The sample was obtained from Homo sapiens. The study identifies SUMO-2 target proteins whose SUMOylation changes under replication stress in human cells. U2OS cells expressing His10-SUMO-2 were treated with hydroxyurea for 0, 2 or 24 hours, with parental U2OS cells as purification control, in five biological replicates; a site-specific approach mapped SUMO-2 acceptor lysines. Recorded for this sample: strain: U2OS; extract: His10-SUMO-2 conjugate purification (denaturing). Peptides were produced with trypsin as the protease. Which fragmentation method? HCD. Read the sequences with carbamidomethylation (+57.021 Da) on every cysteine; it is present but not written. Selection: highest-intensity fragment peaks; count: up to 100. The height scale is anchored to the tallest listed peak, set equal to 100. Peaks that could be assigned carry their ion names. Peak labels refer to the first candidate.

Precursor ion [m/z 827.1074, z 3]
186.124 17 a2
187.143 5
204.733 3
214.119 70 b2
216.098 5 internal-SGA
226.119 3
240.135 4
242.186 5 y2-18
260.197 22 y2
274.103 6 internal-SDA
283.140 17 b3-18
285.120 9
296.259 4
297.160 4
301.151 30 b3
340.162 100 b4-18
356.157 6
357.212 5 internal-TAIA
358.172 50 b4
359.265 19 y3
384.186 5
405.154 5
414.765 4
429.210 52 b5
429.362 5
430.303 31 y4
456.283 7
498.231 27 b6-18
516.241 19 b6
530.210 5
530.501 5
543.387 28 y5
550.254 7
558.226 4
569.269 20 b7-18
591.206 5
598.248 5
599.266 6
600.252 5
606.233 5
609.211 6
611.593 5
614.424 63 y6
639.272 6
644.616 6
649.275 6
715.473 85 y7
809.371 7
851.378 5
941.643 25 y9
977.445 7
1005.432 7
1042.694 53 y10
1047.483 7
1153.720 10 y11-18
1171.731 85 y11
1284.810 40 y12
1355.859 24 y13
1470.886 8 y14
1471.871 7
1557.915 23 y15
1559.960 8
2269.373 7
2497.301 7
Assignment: (carb)-AVSGASAGDYSDAIETLLTAIAVIK
Confidence in the match: 0.99
Formula: C108H179N27O39; Bonds covered: 18 of 24; Taxon: Homo sapiens; Precursor neutral mass: 2478.300 Da; Order not shown by the fragments: A1-V2, A7-Y10, I24-K25